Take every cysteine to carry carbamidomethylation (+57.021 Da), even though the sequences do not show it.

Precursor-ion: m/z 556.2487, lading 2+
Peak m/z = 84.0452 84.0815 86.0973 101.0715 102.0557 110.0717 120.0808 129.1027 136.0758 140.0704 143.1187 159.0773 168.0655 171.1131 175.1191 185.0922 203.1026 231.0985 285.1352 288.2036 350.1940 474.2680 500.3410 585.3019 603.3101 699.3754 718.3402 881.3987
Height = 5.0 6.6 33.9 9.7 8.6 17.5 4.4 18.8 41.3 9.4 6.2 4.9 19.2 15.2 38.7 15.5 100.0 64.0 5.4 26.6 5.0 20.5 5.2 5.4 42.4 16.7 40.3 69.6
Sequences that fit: {"TEYDEGLER": 0.99}
Modified residues: none
Chemical formula: C46H70N12O20
Precursor mass error: -0.1 ppm
Bond coverage: 5 of 8
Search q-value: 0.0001
Taxon: Paracoccus denitrificans
Precursor neutral mass: 1110.483 Da
Assigned peaks: 203.10 (a2) | 881.40 (y7) | 231.10 (b2) | 603.31 (y5) | 136.08 (immonium Y) | 718.34 (y6) | 175.12 (y1) | 86.10 (immonium L/I) | 474.27 (y4) | 171.11 (internal GL) | 102.06 (immonium E) | 143.12 (internal GL-CO) | 585.30 (y5-H2O) | 84.05 (immonium E-H2O)

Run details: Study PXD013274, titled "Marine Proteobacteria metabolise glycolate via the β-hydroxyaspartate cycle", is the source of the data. Sample: Paracoccus denitrificans PD1222. Sample conditions: strain: PD1222; material: cells; time: mid-exponential phase; extract: SDS lysate, tryptic peptides (SP3). The proteins had been digested by trypsin. Source instrument: Q Exactive.